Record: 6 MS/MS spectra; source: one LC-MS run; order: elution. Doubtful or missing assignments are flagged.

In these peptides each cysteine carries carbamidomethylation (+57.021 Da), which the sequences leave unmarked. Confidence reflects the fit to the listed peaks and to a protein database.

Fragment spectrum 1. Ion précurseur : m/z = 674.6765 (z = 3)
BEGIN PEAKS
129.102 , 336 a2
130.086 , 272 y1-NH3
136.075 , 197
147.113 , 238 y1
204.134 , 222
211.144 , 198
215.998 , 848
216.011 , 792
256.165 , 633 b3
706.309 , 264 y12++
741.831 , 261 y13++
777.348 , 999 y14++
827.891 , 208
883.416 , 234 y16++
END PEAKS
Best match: VGVLVAAACDSEKTCEAIK at M+1 [0.90]
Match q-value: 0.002

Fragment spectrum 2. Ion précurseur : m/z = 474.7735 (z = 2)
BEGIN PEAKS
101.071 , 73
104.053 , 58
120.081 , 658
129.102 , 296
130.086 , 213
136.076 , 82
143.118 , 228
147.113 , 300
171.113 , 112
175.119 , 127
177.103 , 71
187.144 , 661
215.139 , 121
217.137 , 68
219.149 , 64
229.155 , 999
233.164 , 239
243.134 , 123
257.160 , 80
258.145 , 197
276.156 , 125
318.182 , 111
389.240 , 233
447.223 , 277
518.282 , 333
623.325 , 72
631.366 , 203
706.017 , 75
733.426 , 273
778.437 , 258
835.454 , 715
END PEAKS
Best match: no peptide assigned

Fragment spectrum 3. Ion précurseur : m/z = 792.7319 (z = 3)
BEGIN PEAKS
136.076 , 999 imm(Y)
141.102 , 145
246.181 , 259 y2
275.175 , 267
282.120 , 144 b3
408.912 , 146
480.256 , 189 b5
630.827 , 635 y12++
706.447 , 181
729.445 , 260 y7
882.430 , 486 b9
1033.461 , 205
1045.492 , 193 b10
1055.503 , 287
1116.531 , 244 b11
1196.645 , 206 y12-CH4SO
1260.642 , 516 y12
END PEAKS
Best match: SGHVVN(+0.98)SSLYAPASM(+15.99)EGVVIDVK [0.85]
Mass error: +2.5 ppm
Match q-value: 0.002

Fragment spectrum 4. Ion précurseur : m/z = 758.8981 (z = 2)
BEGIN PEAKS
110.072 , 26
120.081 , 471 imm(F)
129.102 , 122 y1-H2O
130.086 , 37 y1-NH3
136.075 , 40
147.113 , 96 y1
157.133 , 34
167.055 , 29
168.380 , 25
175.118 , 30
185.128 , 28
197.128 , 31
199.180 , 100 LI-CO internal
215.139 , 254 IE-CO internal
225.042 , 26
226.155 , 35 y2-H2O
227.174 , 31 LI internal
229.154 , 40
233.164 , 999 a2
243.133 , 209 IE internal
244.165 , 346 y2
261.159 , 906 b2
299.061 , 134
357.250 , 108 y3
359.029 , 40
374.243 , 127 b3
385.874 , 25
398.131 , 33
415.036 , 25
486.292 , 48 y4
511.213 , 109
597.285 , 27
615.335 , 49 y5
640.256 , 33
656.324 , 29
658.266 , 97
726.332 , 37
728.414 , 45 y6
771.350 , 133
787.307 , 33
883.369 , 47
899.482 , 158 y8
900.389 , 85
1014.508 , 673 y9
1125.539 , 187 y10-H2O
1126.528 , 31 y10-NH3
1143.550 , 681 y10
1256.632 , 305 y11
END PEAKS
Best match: FLIEN(+0.98)GNLEELPK [0.99]
Mass error: -0.3 ppm
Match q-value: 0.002

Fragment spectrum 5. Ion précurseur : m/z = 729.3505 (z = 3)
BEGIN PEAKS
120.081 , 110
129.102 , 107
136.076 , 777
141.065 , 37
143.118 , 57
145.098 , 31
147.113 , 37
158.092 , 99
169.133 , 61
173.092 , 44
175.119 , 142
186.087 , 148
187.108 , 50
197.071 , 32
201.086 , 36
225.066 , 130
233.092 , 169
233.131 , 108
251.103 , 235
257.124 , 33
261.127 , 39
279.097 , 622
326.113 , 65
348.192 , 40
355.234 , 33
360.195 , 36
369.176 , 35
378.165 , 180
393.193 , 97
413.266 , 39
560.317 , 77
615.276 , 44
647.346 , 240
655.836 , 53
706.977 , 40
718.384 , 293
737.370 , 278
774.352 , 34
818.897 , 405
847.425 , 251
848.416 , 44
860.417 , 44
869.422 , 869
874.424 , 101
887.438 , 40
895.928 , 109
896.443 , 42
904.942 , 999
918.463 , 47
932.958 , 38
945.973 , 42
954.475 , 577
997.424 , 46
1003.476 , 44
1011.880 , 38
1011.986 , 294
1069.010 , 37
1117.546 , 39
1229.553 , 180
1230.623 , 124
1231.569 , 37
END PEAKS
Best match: unassigned

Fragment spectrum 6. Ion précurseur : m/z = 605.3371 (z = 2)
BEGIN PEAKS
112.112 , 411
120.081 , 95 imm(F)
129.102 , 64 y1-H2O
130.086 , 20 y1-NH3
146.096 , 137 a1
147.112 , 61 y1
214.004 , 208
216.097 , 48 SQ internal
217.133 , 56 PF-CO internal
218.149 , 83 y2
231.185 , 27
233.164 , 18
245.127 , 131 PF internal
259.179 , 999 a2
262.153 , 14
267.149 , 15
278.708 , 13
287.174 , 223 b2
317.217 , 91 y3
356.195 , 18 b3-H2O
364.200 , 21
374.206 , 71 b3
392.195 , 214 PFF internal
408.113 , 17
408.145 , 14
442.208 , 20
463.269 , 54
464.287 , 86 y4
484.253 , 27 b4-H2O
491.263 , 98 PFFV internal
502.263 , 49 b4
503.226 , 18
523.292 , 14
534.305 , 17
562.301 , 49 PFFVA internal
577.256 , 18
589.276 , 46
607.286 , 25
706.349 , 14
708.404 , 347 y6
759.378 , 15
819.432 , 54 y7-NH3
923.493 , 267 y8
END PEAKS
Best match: (+26.02)-FLSQPFFVAK [0.85]
Mass error: +0.2 ppm
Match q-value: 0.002

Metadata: Origin (species): Nautilia sp. PV-1. Cells lysed in Laemmli buffer with sonication and urea, SDS-PAGE gel bands trypsin-digested, peptides desalted on a precolumn and separated on a 75 µm nano column; label-free spectral counting on Q Exactive HF with nanoelectrospray. Protein digestion was performed with trypsin. Data acquired on Q Exactive HF.